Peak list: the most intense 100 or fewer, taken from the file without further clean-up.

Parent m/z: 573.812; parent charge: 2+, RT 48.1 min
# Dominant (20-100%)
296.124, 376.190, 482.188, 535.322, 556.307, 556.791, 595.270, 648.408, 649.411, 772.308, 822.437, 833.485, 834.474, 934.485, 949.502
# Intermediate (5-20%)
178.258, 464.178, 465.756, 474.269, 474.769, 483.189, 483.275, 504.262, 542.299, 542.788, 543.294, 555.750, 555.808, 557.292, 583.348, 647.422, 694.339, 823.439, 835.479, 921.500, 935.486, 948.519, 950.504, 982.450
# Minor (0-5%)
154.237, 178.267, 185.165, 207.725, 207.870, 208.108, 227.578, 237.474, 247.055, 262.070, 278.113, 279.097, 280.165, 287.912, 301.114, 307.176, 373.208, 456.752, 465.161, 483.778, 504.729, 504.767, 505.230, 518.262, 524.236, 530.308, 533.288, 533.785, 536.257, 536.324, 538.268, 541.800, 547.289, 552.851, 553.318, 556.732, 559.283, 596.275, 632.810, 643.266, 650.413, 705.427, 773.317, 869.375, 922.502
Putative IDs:
1) QPVKVLGENY (confident, 99%)
PTMs: none | Calculated monoisotopic mass: 1145.6081 Da | Share of listed intensity explained: 57% | Bonds covered: 7 of 9 | Protein match: 116 kDa U5 small nuclear ribonucleoprotein component (EFTUD2, Q15029) | Protein positions: 505-514 | Species: Homo sapiens | Observed mass: 1145.609 Da | Residues whose order the peaks leave open: Q1-P2, G7-E8
Assignments:
b2-H2O+	208.108
y2-H2O+	278.113
y2-NH3+	279.097
y2+	296.124
int. GEN	301.114
b3-H2O+	307.176
y4-H2O+	464.178
y4-NH3+	465.161
b9-H2O++	474.269
b9-H2O++ isotope	474.769
y4+	482.188
y4+ isotope	483.189
b9++	483.275
b9++ isotope	483.778
b5-NH3+	535.322
b5-NH3+ isotope	536.324
y5+	595.270
y5+ isotope	596.275
b6-H2O+	647.422
b6-NH3+	648.408
b6-NH3+ isotope	649.411
b6-NH3+ 2nd isotope	650.413
y6+	694.339
b7-NH3+	705.427
y7+	822.437
y7+ isotope	823.439
b8-H2O+	833.485
b8-NH3+	834.474
b8-NH3+ isotope	835.479
y8+	921.500
y8+ isotope	922.502
b9-NH3+	948.519

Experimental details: Sample organism: Homo sapiens. Sample conditions: material: brain tumor tissue; clinical group: medulloblastoma; extract: HLA class I immunoprecipitation (W6/32). Was there a digestion step? No, the peptides were measured without protease treatment. Measured on Orbitrap Fusion Lumos (CID).